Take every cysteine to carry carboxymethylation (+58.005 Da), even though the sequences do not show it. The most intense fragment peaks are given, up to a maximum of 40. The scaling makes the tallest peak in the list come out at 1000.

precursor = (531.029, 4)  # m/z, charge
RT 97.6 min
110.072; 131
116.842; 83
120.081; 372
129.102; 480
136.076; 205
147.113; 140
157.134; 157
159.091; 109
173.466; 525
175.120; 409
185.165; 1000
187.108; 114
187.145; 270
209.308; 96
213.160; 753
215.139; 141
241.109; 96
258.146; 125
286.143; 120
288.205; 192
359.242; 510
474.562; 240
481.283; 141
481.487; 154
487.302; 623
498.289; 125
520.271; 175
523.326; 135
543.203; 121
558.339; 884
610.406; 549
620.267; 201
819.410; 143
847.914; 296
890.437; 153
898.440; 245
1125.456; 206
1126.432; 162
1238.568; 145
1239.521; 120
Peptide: IVITGDGDIDHDQALAQAIR, 90%
Modified residues: none | Protein match: Band 4.1-like protein 2 (EPB41L2, O43491) | Taxon: Homo sapiens | Precursor neutral mass: 2120.087 Da | Residues the ladder does not order: I1-V2, D6-L15
Peaks accounted for:
110.072	imm H
175.120	y1
185.165	a2
187.145	int IT-CO
213.160	b2
215.139	int IT
286.143	int GDI
288.205	y2
359.242	y3
487.302	y4
558.339	y5
819.410	y15(2+)
847.914	y16(2+)
898.440	y17(2+)

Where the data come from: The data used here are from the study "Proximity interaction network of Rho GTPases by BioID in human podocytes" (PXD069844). The sample originates from Homo sapiens. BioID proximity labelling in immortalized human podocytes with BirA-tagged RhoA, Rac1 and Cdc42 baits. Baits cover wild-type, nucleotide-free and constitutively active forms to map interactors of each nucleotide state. Enzyme: trypsin. Measured on Orbitrap Fusion.